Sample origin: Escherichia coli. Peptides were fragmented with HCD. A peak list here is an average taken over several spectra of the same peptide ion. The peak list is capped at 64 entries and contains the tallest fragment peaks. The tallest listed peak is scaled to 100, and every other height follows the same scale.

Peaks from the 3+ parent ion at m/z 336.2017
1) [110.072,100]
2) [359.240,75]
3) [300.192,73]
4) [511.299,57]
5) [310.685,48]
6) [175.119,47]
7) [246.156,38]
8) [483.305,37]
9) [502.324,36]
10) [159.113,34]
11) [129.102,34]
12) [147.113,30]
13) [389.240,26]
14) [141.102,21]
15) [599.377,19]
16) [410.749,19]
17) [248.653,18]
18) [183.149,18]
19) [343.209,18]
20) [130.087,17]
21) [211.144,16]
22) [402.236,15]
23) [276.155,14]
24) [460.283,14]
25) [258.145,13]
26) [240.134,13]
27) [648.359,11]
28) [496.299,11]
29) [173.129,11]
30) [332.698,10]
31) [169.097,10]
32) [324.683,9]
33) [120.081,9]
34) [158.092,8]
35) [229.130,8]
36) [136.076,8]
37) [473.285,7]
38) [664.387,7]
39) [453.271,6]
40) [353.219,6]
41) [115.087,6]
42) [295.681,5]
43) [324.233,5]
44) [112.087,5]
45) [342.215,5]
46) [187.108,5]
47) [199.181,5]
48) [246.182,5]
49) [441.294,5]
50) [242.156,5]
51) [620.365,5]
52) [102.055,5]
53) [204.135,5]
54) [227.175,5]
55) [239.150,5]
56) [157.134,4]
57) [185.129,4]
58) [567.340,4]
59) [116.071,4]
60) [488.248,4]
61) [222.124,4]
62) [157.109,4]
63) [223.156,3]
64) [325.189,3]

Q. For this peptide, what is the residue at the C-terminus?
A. Arginine [R].

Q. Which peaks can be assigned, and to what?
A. 175.119 y1 +R | 246.156 y2 +A | 359.240 y3 +L | 496.299 y4 +H | 248.653 y4^2 | 567.340 y5 +A | 664.387 y6 +P | 332.698 y6^2 | 410.749 y7^2 +R | 460.283 y8^2 +V | 187.108 b2 +SV | 343.209 b3 +R | 511.299 b5 +PA | 648.359 b6 +H | 324.683 b6^2 | 157.109 y1-18 | 158.092 y1-17 | 229.130 y2-17 | 342.215 y3-17 | 402.236 y7-17^2 | 169.097 b2-18 | 159.113 a2 | 483.305 a5 | 620.365 a6 | 157.134 internal LA-28 | 185.129 internal LA | 110.072 imm(H) | 112.087 imm(R-17) | 325.189 b6^2+i

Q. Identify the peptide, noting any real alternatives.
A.
#1 SVRPAHLAR: near certain